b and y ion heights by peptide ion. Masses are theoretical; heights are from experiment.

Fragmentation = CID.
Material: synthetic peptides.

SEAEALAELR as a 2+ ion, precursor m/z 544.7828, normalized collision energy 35
<pre>
488.199; 100 b5
601.283; 79 b6
672.320; 68 b7
872.484; 63 y8
417.162; 51 b4
801.362; 34 b8
288.203; 29 y2
217.082; 23 b2
914.447; 11 b9
436.745; 10 y8++
175.119; 7 y1
501.267; 6 y9++
</pre>

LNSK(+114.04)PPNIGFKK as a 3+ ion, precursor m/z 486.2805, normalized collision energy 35
<pre>
615.354; 100 y10++
450.769; 61 y8++
672.375; 40 y11++
571.838; 21 y9++
228.134; 19 b2
479.298; 16 y4
900.530; 12 y8
557.304; 7 b4
592.382; 6 y5
402.242; 4 y7++
655.864; 4 b11++
315.166; 3 b3
803.477; 3 y7
147.113; 2 y1
296.694; 2 y5++
422.276; 2 y3
433.230; 2 b7++
706.425; 2 y6
211.642; 1 y3++
865.453; 1 b7
</pre>

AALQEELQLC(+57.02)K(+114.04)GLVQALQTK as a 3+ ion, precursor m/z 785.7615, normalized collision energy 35
<pre>
922.009; 100 y15++
680.374; 92 y11++
688.399; 92 y6
1050.560; 86 y17++
986.530; 69 y16++
957.573; 50 y9
736.916; 48 y12++
560.340; 42 y5
996.536; 42 b9
883.452; 40 b8
933.991; 36 b16++
834.443; 35 b14++
755.393; 34 b7
489.303; 33 y4
857.488; 31 y14++
990.533; 31 b17++
600.359; 30 y10++
1054.562; 29 b18++
1107.102; 26 y18++
642.309; 22 b6
376.219; 20 y3
898.472; 19 b15++
1156.567; 19 b10
900.551; 18 y8
728.367; 17 b12++
800.946; 17 y13++
513.267; 15 b5
384.224; 11 b4
699.856; 10 b11++
248.160; 8 y2
256.166; 6 b3
1105.086; 6 b19++
787.467; 5 y7
394.237; 4 y7++
1199.711; 3 y10
1398.705; 3 b11
1142.620; 2 y19++
1359.741; 2 y11
1455.726; 2 b12
1568.810; 2 b13
1667.879; 2 b14
344.703; 1 y6++
450.779; 1 y8++
479.290; 1 y9++
1472.825; 1 y12
</pre>

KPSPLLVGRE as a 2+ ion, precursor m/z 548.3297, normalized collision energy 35
<pre>
870.504; 100 y8
783.472; 68 y7
967.557; 59 y9
484.282; 35 y9++
226.155; 27 b2
392.240; 27 y7++
573.336; 15 y5
460.251; 14 y4
361.183; 11 y3
474.803; 11 b9++
435.756; 10 y8++
735.476; 7 b7
636.408; 6 b6
523.324; 4 b5
686.420; 4 y6
262.166; 3 b5++
313.187; 3 b3
</pre>

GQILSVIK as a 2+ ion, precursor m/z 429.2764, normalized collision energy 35
<pre>
672.465; 100 y6
559.381; 70 y5
186.087; 57 b2
299.171; 30 b3
412.255; 30 b4
446.297; 19 y4
400.766; 8 y7++
711.440; 7 b7
147.113; 4 y1
260.197; 4 y2
359.265; 3 y3
336.736; 2 y6++
499.287; 2 b5
598.356; 2 b6
</pre>

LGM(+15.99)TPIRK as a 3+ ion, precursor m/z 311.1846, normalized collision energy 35
<pre>
409.731; 100 y7++
381.221; 10 y6++
171.113; 2 b2
513.351; 2 y4
</pre>

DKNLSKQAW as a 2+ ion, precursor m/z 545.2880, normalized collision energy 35
<pre>
532.288; 100 y4
487.775; 94 y8++
846.447; 94 y7
619.320; 92 y5
885.479; 64 b8
732.404; 50 y6
443.243; 40 b8++
471.256; 26 b4
205.097; 24 y1
686.383; 22 b6
276.134; 18 y2
244.129; 16 b2
358.172; 14 b3
814.442; 14 b7
558.288; 10 b5
404.193; 8 y3
366.706; 6 y6++
423.727; 6 y7++
343.695; 4 b6++
407.725; 2 b7++
</pre>

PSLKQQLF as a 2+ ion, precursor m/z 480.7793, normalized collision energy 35
<pre>
398.240; 100 b7++
795.472; 29 b7
166.086; 26 y1
682.388; 26 b6
776.466; 23 y6
279.170; 17 y2
863.499; 17 y7
407.229; 16 y3
663.382; 16 y5
298.176; 15 b3
426.271; 15 b4
185.092; 12 b2
341.698; 10 b6++
554.330; 9 b5
432.253; 8 y7++
535.287; 6 y4
277.668; 4 b5++
388.737; 3 y6++
213.639; 1 b4++
</pre>

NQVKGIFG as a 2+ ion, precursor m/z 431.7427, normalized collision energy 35
<pre>
620.377; 100 y6
394.227; 65 b7++
640.378; 53 b6
243.109; 51 b2
223.108; 48 y2
521.308; 28 y5
342.177; 18 b3
393.213; 12 y4
374.721; 8 y7++
336.192; 3 y3
787.446; 3 b7
320.692; 2 b6++
470.272; 2 b4
</pre>

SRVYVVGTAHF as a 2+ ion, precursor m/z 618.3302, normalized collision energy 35
<pre>
535.791; 100 b10++
933.515; 77 b9
303.145; 21 y2
704.409; 18 b6
532.251; 16 y5
862.478; 13 b8
605.341; 11 b5
631.320; 7 y6
374.182; 5 y3
506.272; 5 b4
574.814; 5 y10++
730.388; 4 y7
761.430; 4 b7
992.520; 4 y9
381.219; 3 b7++
475.230; 3 y4
1070.574; 3 b10
244.140; 2 b2
431.743; 2 b8++
467.261; 2 b9++
893.452; 2 y8
343.209; 1 b3
365.698; 1 y7++
496.764; 1 y9++
</pre>

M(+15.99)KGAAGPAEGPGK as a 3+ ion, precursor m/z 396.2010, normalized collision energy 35
<pre>
328.174; 100 y7++
532.255; 47 b6
358.208; 40 y4
415.197; 37 b9++
487.251; 35 y5
315.157; 33 b7++
356.685; 28 y8++
350.676; 26 b8++
558.288; 23 y6
475.233; 17 b5
266.631; 9 b6++
301.187; 7 y3
443.708; 7 b10++
655.341; 7 y7
492.234; 5 b11++
520.280; 5 y12++
244.129; 3 y5++
404.196; 3 b4
456.233; 3 y11++
700.345; 3 b8
147.113; 2 y1
204.134; 2 y2
238.120; 2 b5++
276.138; 1 b2
333.159; 1 b3
427.722; 1 y10++
712.362; 1 y8
</pre>

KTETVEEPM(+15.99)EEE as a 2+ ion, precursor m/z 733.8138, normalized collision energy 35
<pre>
817.394; 100 b7
650.234; 94 y5
660.287; 54 b11++
688.351; 40 b6
559.309; 34 b5
908.319; 27 y7
779.276; 21 y6
1190.525; 17 b10
1061.482; 13 b9
595.766; 9 b10++
1007.387; 6 y8
406.146; 4 y3
460.240; 4 b4
1108.435; 4 y9
1319.567; 4 b11
277.103; 3 y2
359.193; 2 b3
531.245; 2 b9++
553.181; 2 y4
914.447; 2 b8
</pre>

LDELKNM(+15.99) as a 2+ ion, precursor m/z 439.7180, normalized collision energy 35
<pre>
650.318; 100 y5
408.191; 65 y3
229.118; 58 b2
521.275; 37 y4
358.161; 35 b3
765.345; 17 y6
471.245; 15 b4
325.663; 10 y5++
280.096; 8 y2
383.176; 8 y6++
166.053; 5 y1
357.195; 2 b6++
599.340; 2 b5
713.383; 2 b6
</pre>

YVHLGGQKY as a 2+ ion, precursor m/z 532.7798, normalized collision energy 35
<pre>
401.714; 100 y7++
442.243; 51 b8++
552.278; 34 y5
755.383; 33 b7
400.198; 32 b3
802.421; 29 y7
665.362; 27 y6
513.282; 21 b4
451.248; 19 y8++
495.256; 14 y4
182.081; 13 y1
883.478; 13 b8
263.139; 6 b2
310.176; 6 y2
570.303; 5 b5
627.325; 4 b6
378.195; 3 b7++
314.166; 2 b6++
438.235; 2 y3
901.489; 2 y8
248.132; 1 y4++
</pre>